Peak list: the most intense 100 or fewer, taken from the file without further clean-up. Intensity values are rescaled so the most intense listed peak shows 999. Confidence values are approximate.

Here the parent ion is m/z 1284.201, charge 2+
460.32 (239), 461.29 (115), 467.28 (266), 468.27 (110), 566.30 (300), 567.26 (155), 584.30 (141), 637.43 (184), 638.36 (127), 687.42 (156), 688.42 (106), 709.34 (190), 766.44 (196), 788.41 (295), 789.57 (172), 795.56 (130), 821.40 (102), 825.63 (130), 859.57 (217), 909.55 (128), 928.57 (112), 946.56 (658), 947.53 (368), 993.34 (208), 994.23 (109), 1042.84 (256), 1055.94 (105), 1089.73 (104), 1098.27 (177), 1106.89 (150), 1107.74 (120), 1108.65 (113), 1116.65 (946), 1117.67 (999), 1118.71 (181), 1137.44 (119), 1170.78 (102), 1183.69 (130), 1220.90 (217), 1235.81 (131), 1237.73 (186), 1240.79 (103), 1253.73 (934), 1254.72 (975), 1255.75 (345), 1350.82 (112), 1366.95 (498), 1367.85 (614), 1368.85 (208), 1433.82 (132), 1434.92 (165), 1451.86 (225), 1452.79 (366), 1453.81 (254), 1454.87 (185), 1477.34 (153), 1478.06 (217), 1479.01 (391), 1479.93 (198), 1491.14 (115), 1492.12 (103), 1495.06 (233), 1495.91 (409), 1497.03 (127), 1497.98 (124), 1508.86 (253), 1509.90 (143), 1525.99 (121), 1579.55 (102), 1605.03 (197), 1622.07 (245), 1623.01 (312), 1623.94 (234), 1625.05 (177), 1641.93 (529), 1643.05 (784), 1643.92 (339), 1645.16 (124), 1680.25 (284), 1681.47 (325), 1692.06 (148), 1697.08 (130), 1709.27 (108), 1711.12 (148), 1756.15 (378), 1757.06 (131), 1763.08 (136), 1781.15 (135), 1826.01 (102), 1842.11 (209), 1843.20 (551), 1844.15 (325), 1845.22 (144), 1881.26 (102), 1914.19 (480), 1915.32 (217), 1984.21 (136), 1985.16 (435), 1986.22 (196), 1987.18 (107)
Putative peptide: ENIQVAASLFQLHGISATNIALEK (confidence 99%)
Calculated mass: 2566.3755 Da
Bonds covered: 12 of 23
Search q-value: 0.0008
Protein: P110 membrane protein (p110, Q600G1)
Taxon: Mesomycoplasma hyopneumoniae
Neutral mass: 2566.387 Da
Ions assigned: y4+ at 460.32 | b4-H2O+ at 467.28 | b5-H2O+ at 566.30 | b5+ at 584.30 | b6-H2O+ at 637.43 | y6+ at 687.42 | b7-NH3+ at 709.34 | y7+ at 788.41 | y7+ 13C at 789.57 | y8+ at 859.57 | b9-NH3+ at 909.55 | y9-H2O+ at 928.57 | y9+ at 946.56 | y9+ 13C at 947.53 | y11+ at 1116.65 | b11-H2O+ at 1183.69 | y12+ at 1253.73 | y13+ at 1366.95 | b13-H2O+ at 1433.82 | b13+ at 1451.86 | b14+ at 1508.86 | b14+ 13C at 1509.90 | y15+ at 1641.93 | y17+ at 1842.11 | y19+ at 1984.21

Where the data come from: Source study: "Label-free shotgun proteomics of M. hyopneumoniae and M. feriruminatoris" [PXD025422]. Species in the dataset: Mesomycoplasma hyopneumoniae 232 and Mycoplasma feriruminatoris. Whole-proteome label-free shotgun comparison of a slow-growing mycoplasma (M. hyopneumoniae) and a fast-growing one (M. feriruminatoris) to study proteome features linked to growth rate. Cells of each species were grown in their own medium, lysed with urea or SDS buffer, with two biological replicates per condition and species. Experimental condition: strain: 232; material: cells; medium: Hayflick medium without glucose with 0.5% sodium pyruvate; time: 48 h growth. Protease for the digest: trypsin. The mass spectrometer used was LTQ Orbitrap Velos, with CID as the fragmentation method. The fragment scans are low resolution (about ±0.5 m/z).